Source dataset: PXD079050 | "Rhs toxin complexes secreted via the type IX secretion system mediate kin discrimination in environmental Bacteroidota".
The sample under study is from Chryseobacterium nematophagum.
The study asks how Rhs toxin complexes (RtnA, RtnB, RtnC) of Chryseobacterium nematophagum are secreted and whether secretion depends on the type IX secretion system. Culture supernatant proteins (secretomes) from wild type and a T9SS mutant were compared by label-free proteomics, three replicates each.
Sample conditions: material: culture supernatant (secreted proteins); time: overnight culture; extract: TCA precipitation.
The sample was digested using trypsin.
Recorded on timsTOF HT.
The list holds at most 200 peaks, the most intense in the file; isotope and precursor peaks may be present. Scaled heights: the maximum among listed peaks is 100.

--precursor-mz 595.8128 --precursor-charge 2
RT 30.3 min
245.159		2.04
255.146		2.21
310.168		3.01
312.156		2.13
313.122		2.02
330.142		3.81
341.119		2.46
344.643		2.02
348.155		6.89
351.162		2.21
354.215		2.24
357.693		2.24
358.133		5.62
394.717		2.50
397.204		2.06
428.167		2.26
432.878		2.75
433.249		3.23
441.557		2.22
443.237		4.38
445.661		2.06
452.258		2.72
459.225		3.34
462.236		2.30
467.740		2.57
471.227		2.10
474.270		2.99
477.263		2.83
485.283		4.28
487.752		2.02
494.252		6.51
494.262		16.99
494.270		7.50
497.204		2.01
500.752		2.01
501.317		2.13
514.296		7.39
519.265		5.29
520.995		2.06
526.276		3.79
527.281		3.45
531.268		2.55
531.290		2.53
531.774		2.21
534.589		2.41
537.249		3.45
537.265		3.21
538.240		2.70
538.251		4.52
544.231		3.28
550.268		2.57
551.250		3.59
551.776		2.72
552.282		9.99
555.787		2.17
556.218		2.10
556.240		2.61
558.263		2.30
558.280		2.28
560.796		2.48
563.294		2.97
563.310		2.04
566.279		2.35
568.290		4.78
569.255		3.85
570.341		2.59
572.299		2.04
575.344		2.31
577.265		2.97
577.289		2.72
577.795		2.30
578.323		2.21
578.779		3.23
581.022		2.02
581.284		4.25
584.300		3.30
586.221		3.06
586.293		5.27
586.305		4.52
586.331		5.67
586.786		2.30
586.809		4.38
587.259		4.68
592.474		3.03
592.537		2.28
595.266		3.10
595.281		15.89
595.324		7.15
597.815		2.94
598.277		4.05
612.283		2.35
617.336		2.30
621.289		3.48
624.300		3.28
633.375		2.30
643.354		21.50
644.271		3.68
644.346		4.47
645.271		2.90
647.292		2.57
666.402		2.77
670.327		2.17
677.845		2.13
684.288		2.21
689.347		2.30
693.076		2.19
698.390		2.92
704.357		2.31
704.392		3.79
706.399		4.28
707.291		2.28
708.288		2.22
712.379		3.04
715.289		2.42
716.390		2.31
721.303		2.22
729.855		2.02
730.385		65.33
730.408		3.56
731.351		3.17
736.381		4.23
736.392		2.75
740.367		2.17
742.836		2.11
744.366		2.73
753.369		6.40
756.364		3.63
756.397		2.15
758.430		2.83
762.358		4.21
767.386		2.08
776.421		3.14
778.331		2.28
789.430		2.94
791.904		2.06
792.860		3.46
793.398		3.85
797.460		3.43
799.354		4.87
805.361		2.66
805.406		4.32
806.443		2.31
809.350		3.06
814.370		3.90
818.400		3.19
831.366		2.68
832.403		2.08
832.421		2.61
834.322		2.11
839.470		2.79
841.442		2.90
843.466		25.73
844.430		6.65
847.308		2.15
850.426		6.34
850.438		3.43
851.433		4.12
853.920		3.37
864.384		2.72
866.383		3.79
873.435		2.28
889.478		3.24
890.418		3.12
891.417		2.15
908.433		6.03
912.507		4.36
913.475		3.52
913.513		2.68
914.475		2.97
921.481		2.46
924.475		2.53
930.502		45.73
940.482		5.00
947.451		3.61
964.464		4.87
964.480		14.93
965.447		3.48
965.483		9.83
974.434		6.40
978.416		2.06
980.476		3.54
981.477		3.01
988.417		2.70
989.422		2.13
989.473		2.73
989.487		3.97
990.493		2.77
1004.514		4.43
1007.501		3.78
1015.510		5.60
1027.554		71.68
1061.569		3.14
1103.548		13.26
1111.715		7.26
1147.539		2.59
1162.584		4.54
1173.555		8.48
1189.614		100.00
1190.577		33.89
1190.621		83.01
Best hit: YPSLSGTNVPR, probability 99%
PTMs: none | Elemental formula: C52H83N15O17 | Share of listed intensity explained: 31% | Backbone bonds with an ion: 7 of 10 | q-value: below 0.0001
Assigned peaks:
m/z 485.28: y4
m/z 586.33: y5
m/z 643.35: y6
m/z 730.39: y7
m/z 843.47: y8
m/z 930.50: y9
m/z 1027.55: y10
m/z 348.16: b3
m/z 255.15: y2-NH3
m/z 354.22: y3-NH3
m/z 712.38: y7-H2O
m/z 913.48: y9-NH3
m/z 330.14: b3-H2O
m/z 1190.62: precursor
m/z 914.48: y9-NH3 M+1